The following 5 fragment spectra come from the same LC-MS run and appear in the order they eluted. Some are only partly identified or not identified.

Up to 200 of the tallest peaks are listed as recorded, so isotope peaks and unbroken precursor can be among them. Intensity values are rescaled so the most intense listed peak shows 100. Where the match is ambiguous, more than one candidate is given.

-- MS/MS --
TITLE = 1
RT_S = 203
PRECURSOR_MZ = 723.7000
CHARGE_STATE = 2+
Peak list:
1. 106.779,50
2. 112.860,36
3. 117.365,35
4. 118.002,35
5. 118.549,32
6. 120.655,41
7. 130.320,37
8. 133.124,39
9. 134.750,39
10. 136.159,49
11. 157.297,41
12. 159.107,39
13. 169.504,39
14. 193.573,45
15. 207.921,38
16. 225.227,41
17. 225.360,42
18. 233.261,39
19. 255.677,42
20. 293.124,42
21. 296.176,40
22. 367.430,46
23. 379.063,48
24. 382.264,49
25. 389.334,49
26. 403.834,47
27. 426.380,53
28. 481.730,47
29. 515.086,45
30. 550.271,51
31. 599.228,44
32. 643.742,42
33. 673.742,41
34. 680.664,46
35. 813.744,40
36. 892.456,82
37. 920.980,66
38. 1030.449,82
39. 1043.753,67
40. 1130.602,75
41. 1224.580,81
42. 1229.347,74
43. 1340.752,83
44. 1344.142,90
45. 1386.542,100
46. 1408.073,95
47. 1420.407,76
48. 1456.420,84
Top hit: not identified

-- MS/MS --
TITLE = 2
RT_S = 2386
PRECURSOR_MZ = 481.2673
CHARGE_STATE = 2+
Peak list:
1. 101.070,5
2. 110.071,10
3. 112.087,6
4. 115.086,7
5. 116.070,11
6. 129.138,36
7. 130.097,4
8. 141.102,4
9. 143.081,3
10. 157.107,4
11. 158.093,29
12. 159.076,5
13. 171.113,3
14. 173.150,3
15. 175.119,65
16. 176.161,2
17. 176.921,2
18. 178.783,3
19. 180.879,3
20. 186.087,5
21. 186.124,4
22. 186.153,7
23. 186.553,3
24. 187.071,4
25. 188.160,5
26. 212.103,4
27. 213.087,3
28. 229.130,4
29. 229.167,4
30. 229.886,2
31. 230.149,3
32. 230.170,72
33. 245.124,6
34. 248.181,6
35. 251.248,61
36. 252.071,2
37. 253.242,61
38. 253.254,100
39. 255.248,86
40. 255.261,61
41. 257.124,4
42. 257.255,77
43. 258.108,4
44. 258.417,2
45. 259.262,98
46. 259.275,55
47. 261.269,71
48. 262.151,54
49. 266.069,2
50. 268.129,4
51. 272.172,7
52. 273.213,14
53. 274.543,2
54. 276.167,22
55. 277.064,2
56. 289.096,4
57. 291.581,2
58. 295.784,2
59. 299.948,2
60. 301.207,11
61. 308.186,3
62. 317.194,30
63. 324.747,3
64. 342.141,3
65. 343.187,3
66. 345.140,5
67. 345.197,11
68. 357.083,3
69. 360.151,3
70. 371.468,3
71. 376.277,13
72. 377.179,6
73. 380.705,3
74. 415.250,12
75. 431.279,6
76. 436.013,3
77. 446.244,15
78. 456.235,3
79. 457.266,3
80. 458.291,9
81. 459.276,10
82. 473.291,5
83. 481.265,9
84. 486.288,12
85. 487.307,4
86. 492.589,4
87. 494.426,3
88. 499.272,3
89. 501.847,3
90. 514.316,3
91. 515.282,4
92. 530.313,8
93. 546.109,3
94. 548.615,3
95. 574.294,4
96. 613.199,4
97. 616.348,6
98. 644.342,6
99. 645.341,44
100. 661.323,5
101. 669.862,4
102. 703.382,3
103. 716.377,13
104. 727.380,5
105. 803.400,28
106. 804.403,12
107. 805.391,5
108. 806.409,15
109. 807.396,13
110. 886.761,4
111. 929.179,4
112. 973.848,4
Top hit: [TMT6plex]-ASAADAAR
Reliability: strong
Lower-ranked matches: -
Mods: a TMT 6/10/11-plex tag on the N-terminus | Formula: C36[13C]4H69N12[15N]O14 | Error: +0.9 ppm | Bonds covered: 7 of 7 | Protein's organism: Mytilus galloprovincialis | Order not fixed by the main ion series: none
What each peak is:
cleaved tag	230.170
y1	175.119
b5	645.341
reporter	129.138
y3	317.194
y1-NH3	158.093
a1	273.213
b6	716.377
b1	301.207
b3	459.276
precursor^2+	481.265
b4	530.313
immonium R-NH3	112.087
a3	431.279
y7	661.323
y1-H2O	157.107
y2-NH3	229.130
y6	574.294

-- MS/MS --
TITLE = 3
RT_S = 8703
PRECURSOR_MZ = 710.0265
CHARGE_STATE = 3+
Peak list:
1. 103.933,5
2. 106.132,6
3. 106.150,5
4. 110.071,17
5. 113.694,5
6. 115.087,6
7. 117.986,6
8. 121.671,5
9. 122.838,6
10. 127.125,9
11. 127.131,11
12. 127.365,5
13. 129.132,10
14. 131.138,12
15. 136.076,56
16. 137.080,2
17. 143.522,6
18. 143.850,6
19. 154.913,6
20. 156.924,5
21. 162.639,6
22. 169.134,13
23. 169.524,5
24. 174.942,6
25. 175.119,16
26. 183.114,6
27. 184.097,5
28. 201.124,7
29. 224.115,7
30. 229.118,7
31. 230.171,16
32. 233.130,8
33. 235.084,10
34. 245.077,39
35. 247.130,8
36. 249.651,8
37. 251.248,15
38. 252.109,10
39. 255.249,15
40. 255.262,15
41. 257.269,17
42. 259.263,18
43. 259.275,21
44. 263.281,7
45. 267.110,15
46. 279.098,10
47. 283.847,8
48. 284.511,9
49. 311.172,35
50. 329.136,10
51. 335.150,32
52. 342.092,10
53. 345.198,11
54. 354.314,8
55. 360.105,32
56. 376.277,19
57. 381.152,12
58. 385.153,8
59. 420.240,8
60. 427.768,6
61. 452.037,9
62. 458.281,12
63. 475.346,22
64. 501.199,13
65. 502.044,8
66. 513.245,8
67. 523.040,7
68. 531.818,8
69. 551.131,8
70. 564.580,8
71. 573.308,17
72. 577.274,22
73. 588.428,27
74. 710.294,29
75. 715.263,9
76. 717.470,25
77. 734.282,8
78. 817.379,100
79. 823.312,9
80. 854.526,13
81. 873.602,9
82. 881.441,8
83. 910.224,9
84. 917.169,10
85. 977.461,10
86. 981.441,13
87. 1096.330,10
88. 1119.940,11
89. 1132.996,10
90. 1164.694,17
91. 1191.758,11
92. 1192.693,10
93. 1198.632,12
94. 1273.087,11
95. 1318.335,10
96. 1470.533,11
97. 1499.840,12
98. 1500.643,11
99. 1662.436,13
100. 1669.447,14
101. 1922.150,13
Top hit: unidentified

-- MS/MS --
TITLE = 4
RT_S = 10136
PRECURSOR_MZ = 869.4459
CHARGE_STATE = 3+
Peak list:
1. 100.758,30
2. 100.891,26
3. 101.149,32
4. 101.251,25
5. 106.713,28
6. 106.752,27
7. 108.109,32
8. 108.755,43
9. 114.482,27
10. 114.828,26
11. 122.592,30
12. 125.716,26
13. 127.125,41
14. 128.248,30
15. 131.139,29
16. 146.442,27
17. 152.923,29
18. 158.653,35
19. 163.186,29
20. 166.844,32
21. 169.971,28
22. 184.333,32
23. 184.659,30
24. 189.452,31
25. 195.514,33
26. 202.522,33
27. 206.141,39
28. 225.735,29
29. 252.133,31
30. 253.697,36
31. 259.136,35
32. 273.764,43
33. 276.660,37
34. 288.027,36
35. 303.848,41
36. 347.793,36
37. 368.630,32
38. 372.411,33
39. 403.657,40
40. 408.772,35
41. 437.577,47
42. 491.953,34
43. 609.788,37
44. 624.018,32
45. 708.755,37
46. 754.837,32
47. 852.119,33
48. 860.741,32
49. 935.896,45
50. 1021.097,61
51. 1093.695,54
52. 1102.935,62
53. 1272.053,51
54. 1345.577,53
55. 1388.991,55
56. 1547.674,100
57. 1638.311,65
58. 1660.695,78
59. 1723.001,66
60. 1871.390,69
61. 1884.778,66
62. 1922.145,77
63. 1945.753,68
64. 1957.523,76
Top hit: not identified

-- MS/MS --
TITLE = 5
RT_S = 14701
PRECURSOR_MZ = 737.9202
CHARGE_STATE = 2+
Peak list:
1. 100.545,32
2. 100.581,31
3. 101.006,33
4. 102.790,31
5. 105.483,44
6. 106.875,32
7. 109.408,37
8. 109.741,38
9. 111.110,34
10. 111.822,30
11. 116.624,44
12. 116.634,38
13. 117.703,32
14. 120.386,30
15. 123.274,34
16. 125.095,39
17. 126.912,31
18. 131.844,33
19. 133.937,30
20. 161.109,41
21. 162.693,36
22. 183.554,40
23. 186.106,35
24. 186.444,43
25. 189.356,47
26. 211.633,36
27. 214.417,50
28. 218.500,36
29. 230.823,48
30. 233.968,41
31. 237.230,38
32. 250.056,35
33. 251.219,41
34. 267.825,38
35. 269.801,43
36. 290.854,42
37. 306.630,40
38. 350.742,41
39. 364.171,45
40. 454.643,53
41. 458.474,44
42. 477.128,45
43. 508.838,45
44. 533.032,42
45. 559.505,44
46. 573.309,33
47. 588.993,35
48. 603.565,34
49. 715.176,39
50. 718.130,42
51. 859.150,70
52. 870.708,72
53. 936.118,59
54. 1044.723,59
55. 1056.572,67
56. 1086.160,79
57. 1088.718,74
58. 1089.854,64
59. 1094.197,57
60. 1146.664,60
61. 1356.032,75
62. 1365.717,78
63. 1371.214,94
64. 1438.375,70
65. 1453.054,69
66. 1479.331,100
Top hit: not identified

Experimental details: organism=Mytilus galloprovincialis. The proteins underwent trypsin digestion. The measurements were made on LTQ Orbitrap Elite.